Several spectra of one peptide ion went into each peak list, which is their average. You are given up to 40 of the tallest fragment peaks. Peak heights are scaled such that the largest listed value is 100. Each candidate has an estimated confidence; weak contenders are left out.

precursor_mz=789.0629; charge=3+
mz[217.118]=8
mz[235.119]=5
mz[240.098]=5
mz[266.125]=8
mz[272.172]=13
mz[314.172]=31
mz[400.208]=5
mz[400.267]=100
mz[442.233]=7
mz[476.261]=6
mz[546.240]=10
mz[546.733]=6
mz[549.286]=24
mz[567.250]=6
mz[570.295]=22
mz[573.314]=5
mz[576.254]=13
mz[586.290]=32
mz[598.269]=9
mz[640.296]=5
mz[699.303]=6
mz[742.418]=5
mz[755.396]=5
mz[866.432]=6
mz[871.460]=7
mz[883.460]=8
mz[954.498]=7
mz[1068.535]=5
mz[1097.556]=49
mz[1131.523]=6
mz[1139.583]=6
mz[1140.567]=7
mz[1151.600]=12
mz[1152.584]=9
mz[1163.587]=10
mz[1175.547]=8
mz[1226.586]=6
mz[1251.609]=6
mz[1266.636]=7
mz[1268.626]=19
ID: KLEQQQQANAEPEEQVDPRK - 0.99
Modified residues: none; Matched intensity: 62%; Backbone bonds with an ion: 10 of 19; Residues the ladder does not order: K1-Q5, P12-E13, Q15-D17, P18-K20
Ion assignments: 314.172 [b5^2+]; 400.267 [y3]; 442.233 [b7^2+]; 549.286 [y9^2+]; 570.295 [b10^2+]; 742.418 [y6]; 755.396 [b6]; 866.432 [b7-NH3]; 871.460 [y7]; 883.460 [b7]; 954.498 [b8]; 1068.535 [b9]; 1097.556 [y9]; 1139.583 [b10]; 1140.567 [b10 M+1]; 1226.586 [y10]; 1251.609 [b11-NH3]; 1268.626 [b11]

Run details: The sample comes from Escherichia coli. Precursors were fragmented using HCD.